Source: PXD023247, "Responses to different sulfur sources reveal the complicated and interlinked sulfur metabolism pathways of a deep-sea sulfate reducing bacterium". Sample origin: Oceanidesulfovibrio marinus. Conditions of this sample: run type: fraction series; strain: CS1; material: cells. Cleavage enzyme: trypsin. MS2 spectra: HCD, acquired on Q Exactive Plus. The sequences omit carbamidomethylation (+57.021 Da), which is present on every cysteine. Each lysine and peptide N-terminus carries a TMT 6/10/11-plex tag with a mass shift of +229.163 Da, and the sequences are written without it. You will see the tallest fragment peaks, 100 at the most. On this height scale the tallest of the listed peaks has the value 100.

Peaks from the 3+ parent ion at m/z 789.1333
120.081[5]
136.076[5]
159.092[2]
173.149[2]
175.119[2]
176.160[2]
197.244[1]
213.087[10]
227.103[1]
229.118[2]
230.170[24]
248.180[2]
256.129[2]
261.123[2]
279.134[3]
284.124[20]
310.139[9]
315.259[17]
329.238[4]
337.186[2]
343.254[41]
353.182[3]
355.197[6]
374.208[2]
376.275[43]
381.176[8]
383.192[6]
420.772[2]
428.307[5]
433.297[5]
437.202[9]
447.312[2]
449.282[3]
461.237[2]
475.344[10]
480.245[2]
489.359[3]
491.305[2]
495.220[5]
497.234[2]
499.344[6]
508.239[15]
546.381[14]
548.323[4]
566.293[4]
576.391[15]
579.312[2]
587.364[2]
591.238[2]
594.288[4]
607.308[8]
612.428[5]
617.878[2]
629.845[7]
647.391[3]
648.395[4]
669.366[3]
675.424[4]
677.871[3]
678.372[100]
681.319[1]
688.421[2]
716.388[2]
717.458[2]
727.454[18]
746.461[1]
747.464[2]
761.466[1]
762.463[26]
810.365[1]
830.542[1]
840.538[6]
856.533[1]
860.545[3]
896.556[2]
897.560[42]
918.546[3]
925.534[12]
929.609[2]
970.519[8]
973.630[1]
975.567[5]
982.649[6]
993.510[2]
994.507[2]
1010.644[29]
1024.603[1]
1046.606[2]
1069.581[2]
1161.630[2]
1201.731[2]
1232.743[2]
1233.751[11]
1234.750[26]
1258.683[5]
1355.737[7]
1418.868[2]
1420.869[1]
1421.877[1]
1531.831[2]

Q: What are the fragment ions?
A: internal-PD (213.087), internal-LD (229.118), cleaved tag (230.170), internal-PDA (284.124), internal-PPD (310.139), b1 (329.238), y1 (376.275), internal-PPDA (381.176), b2 (428.307), y2 (489.359), internal-PPDAGG (495.220), internal-PDAGGV (497.234), b3 (499.344), y3 (546.381), b4 (612.428), y11^2 (629.845), y12-18^2 (669.366), y4 (675.424), y12^2 (678.372), b5 (727.454), y5 (762.463), b6 (840.538), b7 (897.560), y7 (918.546), y8 (975.567), a8 (982.649), b8 (1010.644), y9 (1046.606), y10 (1161.630), y11 (1258.683), y12 (1355.737)

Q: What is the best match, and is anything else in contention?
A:
#1 VVALDLGLPPDAGGVSEGLK (99%)

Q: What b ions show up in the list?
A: b1, b2, b3, b4, b5, b6, b7 and b8.

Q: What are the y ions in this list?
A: y1, y2, y3, y4, y5, y7, y8, y9, y10, y11 and y12.

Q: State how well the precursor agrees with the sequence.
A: Calculation gives m/z 789.1296, hence an error of +4.7 ppm.

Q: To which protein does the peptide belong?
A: PEP-CTERM-box response regulator transcription factor (prsR, A0A6P1ZAB5), residues 52 to 71.